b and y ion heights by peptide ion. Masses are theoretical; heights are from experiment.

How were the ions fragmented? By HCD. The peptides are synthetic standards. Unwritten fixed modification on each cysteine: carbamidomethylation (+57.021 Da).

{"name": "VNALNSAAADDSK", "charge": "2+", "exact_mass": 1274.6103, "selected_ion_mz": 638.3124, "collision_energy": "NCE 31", "mz": [147.113,214.119,234.145,285.156,349.172,398.240,464.199,496.238,512.283,535.236,606.273,677.310,764.342,878.385,991.469,1062.506,1176.549], "I": [6,75,14,93,9,10,12,3,4,22,32,32,46,100,42,45,9], "ion": ["y1","b2","y2","b3","y3","b4","y4","y10++","b5","y5","y6","y7","y8","y9","y10","y11","y12"]}

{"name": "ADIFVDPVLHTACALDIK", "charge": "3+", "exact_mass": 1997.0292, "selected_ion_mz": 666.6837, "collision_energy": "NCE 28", "mz": [147.113,187.071,260.197,300.155,447.224,571.305,669.366,719.376,720.353,726.879,776.414,790.413,849.948,891.460,906.490,964.003,1028.519,1141.603,1439.699], "I": [5,6,15,20,7,2,65,3,2,49,79,2,100,9,14,2,13,6,6], "ion": ["y1","b2","y2","b3","b4","y10++","y12++","y6","b13++","y13++","y14++","y7","y15++","y8","y16++","y17++","y9","y10","b13"]}

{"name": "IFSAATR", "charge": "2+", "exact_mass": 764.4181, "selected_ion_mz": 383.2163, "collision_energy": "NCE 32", "mz": [175.119,261.160,276.167,347.204,418.241,505.273,652.341], "I": [17,8,2,6,11,100,41], "ion": ["y1","b2","y2","y3","y4","y5","y6"]}